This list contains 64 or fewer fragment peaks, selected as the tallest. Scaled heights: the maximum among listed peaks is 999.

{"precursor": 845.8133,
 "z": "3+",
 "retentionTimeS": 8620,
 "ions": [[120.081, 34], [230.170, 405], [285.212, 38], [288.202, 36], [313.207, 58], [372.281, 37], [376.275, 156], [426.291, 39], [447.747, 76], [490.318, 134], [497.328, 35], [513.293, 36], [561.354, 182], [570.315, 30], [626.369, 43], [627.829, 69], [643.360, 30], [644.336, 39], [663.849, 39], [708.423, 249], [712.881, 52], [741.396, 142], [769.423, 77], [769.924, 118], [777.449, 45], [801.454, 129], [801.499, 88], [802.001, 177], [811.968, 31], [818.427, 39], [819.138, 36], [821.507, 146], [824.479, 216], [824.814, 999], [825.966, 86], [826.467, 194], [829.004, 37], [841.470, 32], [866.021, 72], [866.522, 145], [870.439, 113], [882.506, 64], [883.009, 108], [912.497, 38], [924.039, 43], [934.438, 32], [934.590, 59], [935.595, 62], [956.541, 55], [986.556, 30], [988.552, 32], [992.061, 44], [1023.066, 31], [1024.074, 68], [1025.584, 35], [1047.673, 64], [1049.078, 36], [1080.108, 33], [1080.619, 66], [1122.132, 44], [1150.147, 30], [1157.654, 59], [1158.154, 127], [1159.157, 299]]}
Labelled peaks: immonium F 120.08; intact tag 230.17; y1 376.28; b2-CH4SO 426.29; y2 490.32; b3-CH4SO 497.33; y3 561.35; b4-CH4SO 626.37; y4 708.42; b5-CH4SO 741.40; y12^2 801.50; y5 821.51; prec-CH4SO^3 824.48; y13^2 866.02; y13^2 iso1 866.52; b6-CH4SO 870.44; b6 934.44; y6 934.59; y6 iso1 935.60; y7 1047.67; y17^2 1080.11
First choice: (tmt)-M(ox)LAEDELRDAVLLIFANK(tmt)
Estimated confidence: confident, 99%
Modifications: a TMT 6/10/11-plex tag on the N-terminus, oxidation on M1 and a TMT 6/10/11-plex tag on K18 | Error: -0.1 ppm | Intensity explained: 40% | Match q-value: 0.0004 | From protein: ADP-ribosylation factor 1 (Arf1, P61209) | Position in protein: 110-127

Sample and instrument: Sampled organism(s): Drosophila melanogaster. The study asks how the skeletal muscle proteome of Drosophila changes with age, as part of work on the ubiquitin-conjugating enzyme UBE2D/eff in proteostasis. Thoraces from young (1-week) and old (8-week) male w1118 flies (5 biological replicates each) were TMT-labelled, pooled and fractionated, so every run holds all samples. Experimental condition: run type: fraction series; strain: w1118; material: thorax (skeletal muscle), male; mixed conditions: age 1 week and 8 weeks; fraction: 8. Enzyme: trypsin. Tandem mass spectra were obtained on Orbitrap Fusion by means of HCD fragmentation.